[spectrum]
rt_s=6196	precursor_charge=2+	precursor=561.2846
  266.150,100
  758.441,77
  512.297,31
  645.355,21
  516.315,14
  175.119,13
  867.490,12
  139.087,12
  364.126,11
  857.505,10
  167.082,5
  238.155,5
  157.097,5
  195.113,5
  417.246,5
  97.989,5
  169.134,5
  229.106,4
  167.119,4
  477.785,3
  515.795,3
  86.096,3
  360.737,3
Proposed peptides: {"S(ph)PVLEVLER": "99%"}
Monoisotopic mass: 1120.5529 Da; Explained intensity: 83%; Cleavages seen: 7 of 8; Source protein: AIP3 domain-containing protein (C14F11.4, B3WFT8); Organism: Caenorhabditis elegans; Stretches of unproven order: L7-E8
Peaks accounted for: Imm-L/I (86.096), b2-H3PO4+ (167.082), y1+ (175.119), b3-H3PO4+ (266.150), b3+ (364.126), y3+ (417.246), y8++ (477.785), precursor-H3PO4++ (512.297), y4+ (516.315), y5+ (645.355), y6+ (758.441), y7+ (857.505)

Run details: The biological material was derived from Caenorhabditis elegans. Sample conditions: material: whole animals, neuronal proteins labelled by TurboID; genotype: pan-neuronal pkc-1(A160E) gain of function; pan-neuronal TurboID; time: young adult; extract: streptavidin-enriched proteins, phosphopeptides. The peptides come from proteins digested with trypsin. Which instrument and fragmentation? Q Exactive HF and HCD.